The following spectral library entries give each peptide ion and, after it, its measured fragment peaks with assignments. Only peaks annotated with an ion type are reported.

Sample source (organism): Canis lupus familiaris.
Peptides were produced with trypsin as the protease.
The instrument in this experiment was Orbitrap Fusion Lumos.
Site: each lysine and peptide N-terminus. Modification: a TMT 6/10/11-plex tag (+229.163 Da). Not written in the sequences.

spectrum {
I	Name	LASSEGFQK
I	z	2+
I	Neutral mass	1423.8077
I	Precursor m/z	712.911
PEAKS
230.171 : 100 <whole tag>
315.260 : 22 <a1>
343.255 : 29 <b1>
376.277 : 22 <y1>
386.297 : 6 <a2>
414.293 : 24 <b2>
473.329 : 4 <a3>
501.325 : 13 <b3>
504.336 : 18 <y2>
588.357 : 11 <b4>
651.403 : 5 <y3>
689.407 : 6 <a5>
703.905 : 9 <p-H2O++>
708.426 : 31 <y4>
717.400 : 16 <b5>
774.422 : 15 <b6>
837.470 : 7 <y5>
893.495 : 8 <a7>
921.491 : 16 <b7>
924.502 : 16 <y6>
1011.532 : 20 <y7>
1049.553 : 12 <b8>
1082.570 : 25 <y8>
}
Reliability: very high